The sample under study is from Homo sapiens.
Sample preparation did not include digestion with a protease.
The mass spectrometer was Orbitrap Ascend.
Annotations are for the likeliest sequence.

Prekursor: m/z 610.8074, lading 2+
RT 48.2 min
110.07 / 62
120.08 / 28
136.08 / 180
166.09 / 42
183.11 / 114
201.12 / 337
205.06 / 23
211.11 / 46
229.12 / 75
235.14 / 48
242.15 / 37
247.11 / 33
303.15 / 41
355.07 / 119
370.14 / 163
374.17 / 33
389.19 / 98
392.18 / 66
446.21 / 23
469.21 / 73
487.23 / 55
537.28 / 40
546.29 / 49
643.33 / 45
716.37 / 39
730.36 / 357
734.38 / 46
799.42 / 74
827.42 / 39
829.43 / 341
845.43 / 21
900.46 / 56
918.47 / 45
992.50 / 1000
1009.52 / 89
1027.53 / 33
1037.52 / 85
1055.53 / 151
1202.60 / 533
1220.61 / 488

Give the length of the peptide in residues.
The peptide is 10 residues long.

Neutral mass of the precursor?
1219.600 Da, which is the difference m/z − 1.00728 multiplied by 2.

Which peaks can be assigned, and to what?
166.09 y1 +F; 303.15 y2 +H; 487.23 y4 +PS; 643.33 y5 +R; 730.36 y6 +S; 829.43 y7 +V; 992.50 y8 +Y; 546.29 y9²⁺ +V; 229.12 b2 +EV; 392.18 b3 +Y; 734.38 b6 +VSR; 918.47 b8 +PS; 1055.53 b9 +H; 537.28 y9-H2O²⁺; 211.11 b2-H2O; 374.17 b3-H2O; 716.37 b6-H2O; 900.46 b8-H2O; 1037.52 b9-H2O; 201.12 a2; 1027.53 a9; 1220.61 precursor; 110.07 imm(H); 120.08 imm(F); 136.08 imm(Y)

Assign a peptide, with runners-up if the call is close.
{"EVYVSRPSHF": "99%"}

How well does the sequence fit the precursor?
Theory gives m/z 610.8066; the error is then +1.4 ppm.

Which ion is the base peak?
Ion y8 is the peak at m/z 992.50: the last 8 residues (YVSRPSHF), charge 1+.

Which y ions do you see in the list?
y1, y2, y4, y5, y6, y7, y8 and y9.